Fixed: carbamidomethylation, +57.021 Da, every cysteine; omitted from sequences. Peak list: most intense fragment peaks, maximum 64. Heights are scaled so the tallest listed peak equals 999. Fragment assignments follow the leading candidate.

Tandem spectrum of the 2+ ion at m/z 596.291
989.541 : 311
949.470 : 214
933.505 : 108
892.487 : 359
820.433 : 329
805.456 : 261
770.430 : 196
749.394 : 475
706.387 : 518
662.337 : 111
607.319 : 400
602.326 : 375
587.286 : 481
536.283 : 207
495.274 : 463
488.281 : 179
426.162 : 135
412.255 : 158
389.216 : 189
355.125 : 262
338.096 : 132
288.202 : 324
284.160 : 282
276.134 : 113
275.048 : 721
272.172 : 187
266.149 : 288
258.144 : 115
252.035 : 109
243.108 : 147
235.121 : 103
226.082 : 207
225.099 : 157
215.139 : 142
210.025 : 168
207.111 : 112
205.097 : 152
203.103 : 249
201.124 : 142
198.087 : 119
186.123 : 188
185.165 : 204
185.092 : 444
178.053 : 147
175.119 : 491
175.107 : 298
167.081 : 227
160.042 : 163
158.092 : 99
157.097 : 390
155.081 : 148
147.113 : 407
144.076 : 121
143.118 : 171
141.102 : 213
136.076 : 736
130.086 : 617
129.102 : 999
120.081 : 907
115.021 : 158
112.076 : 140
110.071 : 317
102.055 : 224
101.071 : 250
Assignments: 175.119 y1 +R, 288.202 y2 +L, 488.281 y4 +AE, 602.326 y5 +N, 749.394 y6 +F, 820.433 y7 +A, 949.470 y8 +E, 243.108 b2 +QN, 158.092 y1-NH3, 225.099 b2-H2O, 226.082 b2-NH3, 355.125 b3-NH3, 426.162 b4-NH3, 101.071 a1, 587.286 p-H2O++, 102.055 immonium E, 120.081 immonium F
Peptide: QNEAFNAELR
Posterior probability: 99%
Lower-ranked matches: none close
Elemental formula: C50H78N16O18 | Backbone bonds with an ion: 7 of 9 | Stretches of unproven order: Q1-N2, A7-E8
Likely interfering peptide: TTPSVVAFNQK, charge 2, m/z 596.32; its peaks: 147.113 y1, 203.103 b2, 389.216 y3, 536.283 y4, 607.319 y5, 706.387 y6, 805.456 y7, 892.487 y8, 989.541 y9

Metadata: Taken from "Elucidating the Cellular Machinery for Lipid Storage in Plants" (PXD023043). Species: Nicotiana benthamiana. Conditions of this sample: material: leaf GFP affinity capture eluate; extract: GFP-Trap pull-down, in-gel trypsin digest. The protein sample was treated with trypsin for digestion. The measurements were made on Q Exactive.